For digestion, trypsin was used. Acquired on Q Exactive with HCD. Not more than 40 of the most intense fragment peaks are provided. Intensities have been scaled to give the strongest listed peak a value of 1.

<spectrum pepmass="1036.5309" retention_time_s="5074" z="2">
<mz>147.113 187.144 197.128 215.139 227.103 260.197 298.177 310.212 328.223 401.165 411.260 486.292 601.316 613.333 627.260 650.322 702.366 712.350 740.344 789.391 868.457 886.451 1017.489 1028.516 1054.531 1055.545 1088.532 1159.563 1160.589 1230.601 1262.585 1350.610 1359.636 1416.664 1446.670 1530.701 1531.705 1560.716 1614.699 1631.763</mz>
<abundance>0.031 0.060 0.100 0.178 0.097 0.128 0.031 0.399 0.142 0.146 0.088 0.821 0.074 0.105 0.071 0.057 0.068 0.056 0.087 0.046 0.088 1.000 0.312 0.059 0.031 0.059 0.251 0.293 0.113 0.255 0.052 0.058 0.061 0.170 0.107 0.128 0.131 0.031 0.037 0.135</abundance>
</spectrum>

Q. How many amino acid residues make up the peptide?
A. Residue count: 20.

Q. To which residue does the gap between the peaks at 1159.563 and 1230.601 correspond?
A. The spacing of 71.038 matches alanine (A), whose residue mass is 71.037.

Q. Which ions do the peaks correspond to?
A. 147.113 (y1+ +K), 260.197 (y2+ +L), 486.292 (y4+ +PE), 601.316 (y5+ +D), 702.366 (y6+ +T), 789.391 (y7+ +S), 886.451 (y8+ +P), 1017.489 (y9+ +M), 1088.532 (y10+ +A), 1159.563 (y11+ +A), 1230.601 (y12+ +A), 1359.636 (y13+ +E), 1416.664 (y14+ +G), 1530.701 (y15+ +N), 1631.763 (y16+ +T), 215.139 (b2+ +LT), 328.223 (b3+ +I), 197.128 (b2-H2O+), 310.212 (b3-H2O+), 187.144 (a2+), 227.103 (internal PE), 401.165 (internal PSTD), 627.260 (internal PSTDPE), 1531.705 (y15+ 13C)

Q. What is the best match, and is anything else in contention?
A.
- LTILTNGEAAAMPSTDPELK - very strong, 99%